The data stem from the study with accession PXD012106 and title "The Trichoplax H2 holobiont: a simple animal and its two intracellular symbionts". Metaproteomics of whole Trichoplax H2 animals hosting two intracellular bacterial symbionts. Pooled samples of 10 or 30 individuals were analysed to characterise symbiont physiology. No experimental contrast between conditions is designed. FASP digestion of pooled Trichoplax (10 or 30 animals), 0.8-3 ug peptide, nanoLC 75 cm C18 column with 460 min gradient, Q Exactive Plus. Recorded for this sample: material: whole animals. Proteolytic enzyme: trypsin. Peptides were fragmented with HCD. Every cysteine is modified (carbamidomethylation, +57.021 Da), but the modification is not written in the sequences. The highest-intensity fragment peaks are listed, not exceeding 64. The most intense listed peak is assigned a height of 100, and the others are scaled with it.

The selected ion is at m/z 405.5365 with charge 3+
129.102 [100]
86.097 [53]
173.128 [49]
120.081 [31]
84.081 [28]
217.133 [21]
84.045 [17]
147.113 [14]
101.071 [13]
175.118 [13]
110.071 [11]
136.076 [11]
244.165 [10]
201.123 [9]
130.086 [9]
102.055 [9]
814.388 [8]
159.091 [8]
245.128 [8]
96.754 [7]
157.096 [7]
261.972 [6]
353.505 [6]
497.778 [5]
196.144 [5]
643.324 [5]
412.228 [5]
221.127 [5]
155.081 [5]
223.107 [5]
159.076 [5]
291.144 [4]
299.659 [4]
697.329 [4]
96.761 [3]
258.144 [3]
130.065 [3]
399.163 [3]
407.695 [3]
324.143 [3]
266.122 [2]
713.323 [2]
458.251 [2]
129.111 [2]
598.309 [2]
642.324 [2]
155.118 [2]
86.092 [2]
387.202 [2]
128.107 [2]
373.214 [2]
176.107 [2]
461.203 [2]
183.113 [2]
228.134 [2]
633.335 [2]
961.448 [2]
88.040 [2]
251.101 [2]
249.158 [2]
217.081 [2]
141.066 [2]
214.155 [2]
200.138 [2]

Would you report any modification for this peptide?
No.

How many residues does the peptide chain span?
10 residues long.

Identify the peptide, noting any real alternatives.
GVPFTDWHQK (0.99)

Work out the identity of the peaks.
immonium Q-NH3	84.045
immonium K-NH3	84.081
immonium D	88.040
immonium Q	101.071
immonium H	110.071
immonium F	120.081
a_2	129.102
y_1-NH3	130.086
y_1	147.113
b_2	157.096
immonium W	159.091
y_2-NH3	258.144
y_4-NH3²⁺	291.144
y_4²⁺	299.659
y_8³⁺	353.505
y_6²⁺	407.695
y_3	412.228
internal PFTD	461.203
y_4	598.309
y_5	713.323
y_6	814.388
y_7	961.448